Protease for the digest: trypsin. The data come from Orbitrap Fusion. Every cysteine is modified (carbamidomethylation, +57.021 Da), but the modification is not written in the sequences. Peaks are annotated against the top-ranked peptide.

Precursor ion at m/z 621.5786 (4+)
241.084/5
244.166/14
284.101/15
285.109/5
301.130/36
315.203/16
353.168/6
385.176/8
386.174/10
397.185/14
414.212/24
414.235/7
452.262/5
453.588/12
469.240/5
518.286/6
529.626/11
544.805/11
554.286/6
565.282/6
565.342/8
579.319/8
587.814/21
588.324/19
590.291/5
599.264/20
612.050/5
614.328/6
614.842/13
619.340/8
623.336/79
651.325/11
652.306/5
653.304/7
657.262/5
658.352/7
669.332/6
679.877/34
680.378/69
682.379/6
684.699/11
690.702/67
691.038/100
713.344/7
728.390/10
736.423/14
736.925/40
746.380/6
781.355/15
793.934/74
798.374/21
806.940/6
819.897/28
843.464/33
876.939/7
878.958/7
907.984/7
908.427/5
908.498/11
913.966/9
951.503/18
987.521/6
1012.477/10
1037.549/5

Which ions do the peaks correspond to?
244.166 [y2] | 315.203 [y3] | 452.262 [y4] | 565.342 [y5] | 587.814 [y11++] | 623.336 [y12++] | 679.877 [y13++] | 453.588 [y13+++] | 736.423 [y14++] | 793.934 [y15++] | 529.626 [y15+++] | 843.464 [y16++] | 907.984 [y17++] | 951.503 [y18++] | 658.352 [y19+++] | 690.702 [y20+++] | 728.390 [y21+++] | 301.130 [b2] | 414.212 [b3] | 669.332 [b6] | 798.374 [b7] | 1012.477 [b9] | 614.328 [y12-H2O++] | 284.101 [b2-NH3] | 397.185 [b3-NH3] | 565.282 [b5-NH3] | 651.325 [b6-H2O] | 652.306 [b6-NH3] | 781.355 [b7-NH3] | 599.264 [int. PASEVD] | 691.038 [y20+++ iso1]

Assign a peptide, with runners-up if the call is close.
- WNIPASEVDLIASHGQTVLHAPK, almost certain, 99%